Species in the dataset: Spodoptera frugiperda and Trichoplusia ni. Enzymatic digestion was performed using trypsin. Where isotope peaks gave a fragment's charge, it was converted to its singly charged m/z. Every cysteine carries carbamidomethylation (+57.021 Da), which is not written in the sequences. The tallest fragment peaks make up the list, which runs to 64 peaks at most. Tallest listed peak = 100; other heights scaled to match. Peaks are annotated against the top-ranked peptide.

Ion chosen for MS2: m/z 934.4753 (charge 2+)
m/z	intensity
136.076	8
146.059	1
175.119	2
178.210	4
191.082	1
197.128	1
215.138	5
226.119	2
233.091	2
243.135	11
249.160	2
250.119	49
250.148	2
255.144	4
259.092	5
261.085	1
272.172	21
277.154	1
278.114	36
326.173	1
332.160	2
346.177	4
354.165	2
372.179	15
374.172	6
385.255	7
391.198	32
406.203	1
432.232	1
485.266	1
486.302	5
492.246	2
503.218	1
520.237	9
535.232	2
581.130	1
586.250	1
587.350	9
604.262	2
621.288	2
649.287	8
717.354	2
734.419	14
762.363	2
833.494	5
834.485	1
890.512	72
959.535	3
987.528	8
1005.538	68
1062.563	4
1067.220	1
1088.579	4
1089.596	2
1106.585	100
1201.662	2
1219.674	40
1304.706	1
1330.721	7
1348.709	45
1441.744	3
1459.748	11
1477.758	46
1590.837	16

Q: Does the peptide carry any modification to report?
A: Yes, the peptide bears deamidation on N8.

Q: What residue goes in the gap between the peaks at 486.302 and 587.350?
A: Spacing 101.048 -> threonine (T), residue mass 101.048.

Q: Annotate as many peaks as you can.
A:
m/z 175.119: y1 +R
m/z 272.172: y2 +P
m/z 385.255: y3 +L
m/z 486.302: y4 +T
m/z 587.350: y5 +T
m/z 734.419: y6 +F
m/z 833.494: y7 +V
m/z 890.512: y8 +G
m/z 1005.538: y9 +N(deam)
m/z 1106.585: y10 +T
m/z 1219.674: y11 +L
m/z 1348.709: y12 +E
m/z 1477.758: y13 +E
m/z 1590.837: y14 +L
m/z 278.114: b2 +NY
m/z 391.198: b3 +L
m/z 520.237: b4 +E
m/z 649.287: b5 +E
m/z 762.363: b6 +L
m/z 255.144: y2-NH3
m/z 987.528: y9-H2O
m/z 1088.579: y10-H2O
m/z 1201.662: y11-H2O
m/z 1459.748: y13-H2O
m/z 261.085: b2-NH3
m/z 374.172: b3-NH3
m/z 503.218: b4-NH3
m/z 250.119: a2
m/z 492.246: a4
m/z 621.288: a5
m/z 197.128: internal-LT-H2O
m/z 215.138: internal-LT
m/z 243.135: internal-LE
m/z 249.160: internal-YL-CO
m/z 259.092: internal-EE
m/z 277.154: internal-YL
m/z 354.165: internal-LEE-H2O
m/z 372.179: internal-LEE
m/z 136.076: imm. Y

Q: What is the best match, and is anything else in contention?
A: NYLEELTN(deam)GVFTTLPR (firm)

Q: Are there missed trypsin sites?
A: No missed sites.